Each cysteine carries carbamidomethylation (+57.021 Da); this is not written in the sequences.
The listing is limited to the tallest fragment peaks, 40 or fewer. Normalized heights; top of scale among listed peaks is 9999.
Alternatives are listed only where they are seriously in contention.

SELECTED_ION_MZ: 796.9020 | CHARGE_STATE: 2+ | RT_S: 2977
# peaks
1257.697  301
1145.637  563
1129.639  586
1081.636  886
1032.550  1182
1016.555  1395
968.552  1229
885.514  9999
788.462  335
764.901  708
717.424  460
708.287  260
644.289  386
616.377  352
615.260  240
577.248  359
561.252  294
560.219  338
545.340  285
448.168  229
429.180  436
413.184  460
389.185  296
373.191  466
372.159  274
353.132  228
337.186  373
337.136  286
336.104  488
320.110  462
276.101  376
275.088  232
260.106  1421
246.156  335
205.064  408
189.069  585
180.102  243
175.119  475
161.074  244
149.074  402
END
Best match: GMM[+15.9949]QLMPATASLVAR
Assignment confidence: 50%
Also possible: GM[+15.9949]MQLMPATASLVAR, 45%
Source protein: Soluble lytic murein transglycosylase SdpA (sdpA, A0A0H3C7P1) | Measured neutral mass: 1591.789 Da
Ions assigned (top candidate): 161.074 [a2], 175.119 [y1], 189.069 [b2], 246.156 [y2], 276.101 [internal-M[+15.9949]Q], 336.104 [b3], 373.191 [internal-QLM], 389.185 [internal-M[+15.9949]QL], 545.340 [y5], 560.219 [b5-NH3], 577.248 [b5], 616.377 [y6], 644.289 [b6-CH4SO], 708.287 [b6], 717.424 [y7], 764.901 [precursor-CH4SO++], 788.462 [y8], 885.514 [y9], 1016.555 [y10], 1129.639 [y11], 1257.697 [y12]

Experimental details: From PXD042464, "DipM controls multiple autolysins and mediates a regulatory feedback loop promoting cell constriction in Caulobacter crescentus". The sample was taken from Caulobacter vibrioides. Digestion of the proteins employed trypsin. The fragmentation method was HCD, and the measurements were made on Q Exactive Plus.